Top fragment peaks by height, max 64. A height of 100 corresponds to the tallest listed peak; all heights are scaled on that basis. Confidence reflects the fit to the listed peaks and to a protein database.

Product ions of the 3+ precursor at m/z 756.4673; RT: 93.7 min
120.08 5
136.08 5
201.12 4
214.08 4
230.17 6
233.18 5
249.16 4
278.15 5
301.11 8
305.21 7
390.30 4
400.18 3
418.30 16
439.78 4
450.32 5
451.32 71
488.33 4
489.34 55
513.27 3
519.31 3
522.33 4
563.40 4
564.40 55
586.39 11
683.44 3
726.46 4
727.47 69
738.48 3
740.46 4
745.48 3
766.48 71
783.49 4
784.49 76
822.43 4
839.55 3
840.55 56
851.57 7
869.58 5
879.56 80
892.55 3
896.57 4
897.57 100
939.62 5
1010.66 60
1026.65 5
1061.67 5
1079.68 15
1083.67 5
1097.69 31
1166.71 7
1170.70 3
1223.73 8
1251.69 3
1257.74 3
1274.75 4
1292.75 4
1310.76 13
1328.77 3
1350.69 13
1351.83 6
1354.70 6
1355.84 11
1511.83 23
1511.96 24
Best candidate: (tmtpro)-IAPPTIISSGSVLYIK(tmtpro)
Confidence: secure
Other candidates: n/a
Elemental formula: C94[13C]14H181N19[15N]4O28
Cleavages seen: 15 of 15
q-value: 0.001
Protein: Neuropilin-2 (Nrp2, O35276)
Protein positions: 108-123
Taxon: Rattus norvegicus
Order not shown by the fragments: none
Peak assignments: b6+ = 897.57 | b6-H2O+ = 879.56 | b5+ = 784.49 | b5-H2O+ = 766.48 | y1+ = 451.32 | y3+ = 727.47 | b7+ = 1010.66 | y4+ = 840.55 | y2+ = 564.40 | b2+ = 489.34 | b8+ = 1097.69 | b1+ = 418.30 | b8-H2O+ = 1079.68 | b11-H2O+ = 1310.76 | b3+ = 586.39 | b10-H2O+ = 1223.73 | b9-H2O+ = 1166.71 | tag ion = 305.21 | imm(Y) = 136.08 | y5+ = 939.62 | a6+ = 869.58 | y7+ = 1083.67 | y6+ = 1026.65 | int. PPTII = 522.33 | int. IS = 201.12 | a1+ = 390.30 | b4+ = 683.44 | y9+ = 1257.74 | y8+ = 1170.70 | b11+ = 1328.77

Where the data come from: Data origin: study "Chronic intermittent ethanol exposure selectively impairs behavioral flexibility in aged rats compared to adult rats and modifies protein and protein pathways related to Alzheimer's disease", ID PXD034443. The analysed material came from Rattus norvegicus. The sample: material: hippocampus; time: aged (70 weeks old at start); tmt mix: ethanol gavage and water gavage rats; fraction: 22. Proteins were proteolysed with trypsin. Analysis was carried out on Q Exactive HF.